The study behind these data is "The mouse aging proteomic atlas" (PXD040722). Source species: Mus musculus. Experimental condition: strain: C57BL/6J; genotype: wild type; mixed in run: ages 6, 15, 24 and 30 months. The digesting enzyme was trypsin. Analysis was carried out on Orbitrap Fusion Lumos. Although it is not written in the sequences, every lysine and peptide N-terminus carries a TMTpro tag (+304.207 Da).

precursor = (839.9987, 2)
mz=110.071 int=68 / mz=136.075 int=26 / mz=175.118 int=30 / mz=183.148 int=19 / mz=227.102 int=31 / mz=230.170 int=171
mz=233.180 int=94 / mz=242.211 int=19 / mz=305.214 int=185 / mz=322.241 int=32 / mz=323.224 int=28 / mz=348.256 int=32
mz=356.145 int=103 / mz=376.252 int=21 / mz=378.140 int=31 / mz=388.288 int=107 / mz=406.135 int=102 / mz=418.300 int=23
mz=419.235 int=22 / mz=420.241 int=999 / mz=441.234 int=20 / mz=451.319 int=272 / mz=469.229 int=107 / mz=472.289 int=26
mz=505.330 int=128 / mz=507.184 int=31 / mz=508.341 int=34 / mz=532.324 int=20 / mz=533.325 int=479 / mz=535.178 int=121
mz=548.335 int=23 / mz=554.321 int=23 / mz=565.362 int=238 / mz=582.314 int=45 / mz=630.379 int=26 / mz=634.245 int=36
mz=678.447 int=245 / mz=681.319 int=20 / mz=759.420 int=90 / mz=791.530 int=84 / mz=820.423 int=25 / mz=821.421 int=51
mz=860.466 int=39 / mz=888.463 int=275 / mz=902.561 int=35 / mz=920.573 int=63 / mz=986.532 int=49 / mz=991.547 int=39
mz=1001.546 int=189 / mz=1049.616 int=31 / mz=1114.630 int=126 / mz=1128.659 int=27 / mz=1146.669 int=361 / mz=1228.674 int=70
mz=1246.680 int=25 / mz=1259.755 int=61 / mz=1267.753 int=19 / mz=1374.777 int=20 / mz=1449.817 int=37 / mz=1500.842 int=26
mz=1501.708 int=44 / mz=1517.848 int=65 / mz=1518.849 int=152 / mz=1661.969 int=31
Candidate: DIPEEILNK
Probability: 99%
Chemical formula: C63[13C]14H129N13[15N]4O23
Theoretical neutral mass: 1677.9798 Da
Precursor error: +1.8 ppm
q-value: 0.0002
Protein match: Sulfotransferase 1 family member D1 (Sult1d1, Q3UZZ6)
Precursor neutral mass: 1677.983 Da
Peak assignments:
* 227.102 = internal PE
* 305.214 = tag ion
* 356.145 = internal PEE
* 420.241 = b1
* 451.319 = y1
* 469.229 = internal IPEE
* 505.330 = a2
* 533.325 = b2
* 548.335 = y2-NH3
* 565.362 = y2
* 582.314 = internal PEEIL
* 630.379 = b3
* 678.447 = y3
* 759.420 = b4
* 791.530 = y4
* 860.466 = a5
* 888.463 = b5
* 902.561 = y5-H2O
* 920.573 = y5
* 1001.546 = b6
* 1049.616 = y6
* 1114.630 = b7
* 1128.659 = y7-H2O
* 1146.669 = y7
* 1228.674 = b8
* 1259.755 = y8